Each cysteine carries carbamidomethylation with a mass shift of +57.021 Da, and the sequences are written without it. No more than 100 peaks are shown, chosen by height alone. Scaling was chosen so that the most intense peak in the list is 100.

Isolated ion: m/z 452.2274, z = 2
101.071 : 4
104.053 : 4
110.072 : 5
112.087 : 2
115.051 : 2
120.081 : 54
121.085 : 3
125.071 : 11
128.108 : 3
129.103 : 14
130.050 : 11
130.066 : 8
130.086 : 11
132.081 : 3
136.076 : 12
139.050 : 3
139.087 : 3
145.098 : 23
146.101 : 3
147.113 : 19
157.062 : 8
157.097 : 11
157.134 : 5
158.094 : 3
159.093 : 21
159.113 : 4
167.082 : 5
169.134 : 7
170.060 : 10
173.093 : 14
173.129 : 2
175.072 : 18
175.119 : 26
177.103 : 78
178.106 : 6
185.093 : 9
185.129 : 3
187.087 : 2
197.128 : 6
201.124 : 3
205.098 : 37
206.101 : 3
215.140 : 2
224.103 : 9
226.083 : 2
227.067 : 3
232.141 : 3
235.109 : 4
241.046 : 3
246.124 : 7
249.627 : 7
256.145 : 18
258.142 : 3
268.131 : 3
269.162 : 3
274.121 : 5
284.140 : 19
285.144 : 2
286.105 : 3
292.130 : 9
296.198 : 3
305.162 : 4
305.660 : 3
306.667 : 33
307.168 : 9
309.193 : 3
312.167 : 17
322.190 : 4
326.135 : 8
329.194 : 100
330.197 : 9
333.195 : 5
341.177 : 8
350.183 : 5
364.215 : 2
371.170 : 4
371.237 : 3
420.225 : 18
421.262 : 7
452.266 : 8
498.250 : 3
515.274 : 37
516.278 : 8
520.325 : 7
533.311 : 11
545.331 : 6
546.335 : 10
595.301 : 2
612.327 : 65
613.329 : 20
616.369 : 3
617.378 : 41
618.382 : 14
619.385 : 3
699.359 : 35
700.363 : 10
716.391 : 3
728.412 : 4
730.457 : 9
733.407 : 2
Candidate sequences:
  GFSPWPGR (0.99)
PTMs: none
Molecular formula: C43H58N12O10
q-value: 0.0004
Measured neutral mass: 902.440 Da
Stretches of unproven order: G1-F2
Explained peaks: 329.194 (y3+), 177.103 (a2+), 612.327 (y5+), 120.081 (imm. F), 515.274 (y4+), 205.098 (b2+), 699.359 (y6+), 306.667 (y5++), 175.119 (y1+), 159.093 (imm. W), 613.329 (y5+ M+1), 284.140 (internal-PW), 256.145 (internal-PW-CO), 312.167 (y3-NH3+), 157.097 (internal-SP-CO), 700.363 (y6+ M+1), 185.093 (internal-SP), 307.168 (y5++ M+1), 292.130 (b3+), 330.197 (y3+ M+1), 341.177 (y6-H2O++), 516.278 (y4+ M+1), 249.627 (y4-NH3++), 178.106 (a2+ M+1), 167.082 (internal-SP-H2O), 350.183 (y6++), 274.121 (b3-H2O+), 371.170 (b4-H2O+), 235.109 (internal-FS), 258.142 (y4++), 121.085 (imm. F M+1), 498.250 (y4-NH3+), 158.094 (y1-NH3+), 232.141 (y2+), 206.101 (b2+ M+1), 112.087 (imm. R-NH3), 595.301 (y5-NH3+), 285.144 (internal-PW M+1), 187.087 (b2-H2O+)

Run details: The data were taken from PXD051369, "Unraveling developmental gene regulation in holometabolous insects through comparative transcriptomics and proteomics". Source species: Bombyx mori. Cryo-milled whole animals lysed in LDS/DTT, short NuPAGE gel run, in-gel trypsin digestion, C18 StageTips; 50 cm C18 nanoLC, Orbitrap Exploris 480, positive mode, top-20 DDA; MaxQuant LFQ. Sample conditions: material: whole animal; time: pupa, day 3 post-pupation; stage: pupa. The peptides result from digestion with trypsin. MS2 spectra: HCD, acquired on Orbitrap Exploris 480.